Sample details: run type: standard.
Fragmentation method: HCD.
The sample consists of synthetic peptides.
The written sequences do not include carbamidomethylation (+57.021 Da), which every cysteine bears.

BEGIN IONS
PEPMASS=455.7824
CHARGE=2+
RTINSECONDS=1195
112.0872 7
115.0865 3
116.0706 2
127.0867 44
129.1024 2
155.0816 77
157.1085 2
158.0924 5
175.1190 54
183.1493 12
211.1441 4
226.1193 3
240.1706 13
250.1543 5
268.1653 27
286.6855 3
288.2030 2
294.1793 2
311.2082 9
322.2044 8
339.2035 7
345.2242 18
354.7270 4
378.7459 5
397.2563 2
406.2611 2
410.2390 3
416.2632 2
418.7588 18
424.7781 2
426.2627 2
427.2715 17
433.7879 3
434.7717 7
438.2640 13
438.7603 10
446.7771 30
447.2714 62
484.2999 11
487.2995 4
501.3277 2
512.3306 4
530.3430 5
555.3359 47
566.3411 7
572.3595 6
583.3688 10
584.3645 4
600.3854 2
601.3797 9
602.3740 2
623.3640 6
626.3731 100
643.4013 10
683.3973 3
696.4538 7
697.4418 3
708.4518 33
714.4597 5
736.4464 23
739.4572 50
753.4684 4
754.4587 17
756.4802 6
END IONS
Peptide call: GPLAARGLR, 99%
PTMs: none
Calculated mass: 909.5508 Da
Error: -0.6 ppm
Explained intensity: 84%
Measured neutral mass: 909.550 Da
Order not shown by the fragments: none
Fragment assignments:
y6-NH3: 626.3731
b2: 155.0816
parent-NH3 2+: 447.2714
y1: 175.1190
y7-NH3: 739.4572
y5-NH3: 555.3359
a2: 127.0867
a8: 708.4518
parent-H2O 2+: 446.7771
b3: 268.1653
b8: 736.4464
y3: 345.2242
y8-NH3 2+: 418.7588
y8 2+: 427.2715
a3: 240.1706
int(PL-CO): 183.1493
y4-NH3: 484.2999
y6: 643.4013
a4: 311.2082
y6 2+: 322.2044
b4: 339.2035
Imm-R-NH3: 112.0872
b6: 566.3411
y7: 756.4802
b7: 623.3640
y5: 572.3595
b3-H2O: 250.1543
y7 2+: 378.7459
y1-NH3: 158.0924
int(PL): 211.1441
y5 2+: 286.6855
b5: 410.2390
y1-H2O: 157.1085
y2: 288.2030
y4: 501.3277